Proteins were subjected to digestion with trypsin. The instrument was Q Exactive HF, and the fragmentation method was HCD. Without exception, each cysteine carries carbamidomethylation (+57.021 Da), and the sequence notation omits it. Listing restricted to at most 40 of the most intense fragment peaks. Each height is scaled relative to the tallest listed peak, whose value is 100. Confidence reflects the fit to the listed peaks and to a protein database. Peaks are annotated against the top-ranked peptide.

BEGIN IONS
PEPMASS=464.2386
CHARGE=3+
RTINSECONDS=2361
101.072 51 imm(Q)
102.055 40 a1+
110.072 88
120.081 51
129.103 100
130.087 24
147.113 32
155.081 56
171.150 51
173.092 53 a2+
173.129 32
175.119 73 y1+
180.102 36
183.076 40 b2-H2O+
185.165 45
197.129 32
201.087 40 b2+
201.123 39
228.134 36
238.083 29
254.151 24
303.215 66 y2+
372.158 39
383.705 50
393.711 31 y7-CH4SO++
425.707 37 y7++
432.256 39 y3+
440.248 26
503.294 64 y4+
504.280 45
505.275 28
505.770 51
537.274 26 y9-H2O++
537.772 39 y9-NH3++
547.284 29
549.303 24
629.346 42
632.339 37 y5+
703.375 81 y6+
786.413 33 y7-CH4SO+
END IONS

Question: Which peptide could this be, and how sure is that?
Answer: EAVQLM(+15.99)AEAEKR
Est. probability: 99%

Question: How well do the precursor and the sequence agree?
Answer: From the calculated m/z, 464.2380, an error of +1.3 ppm follows.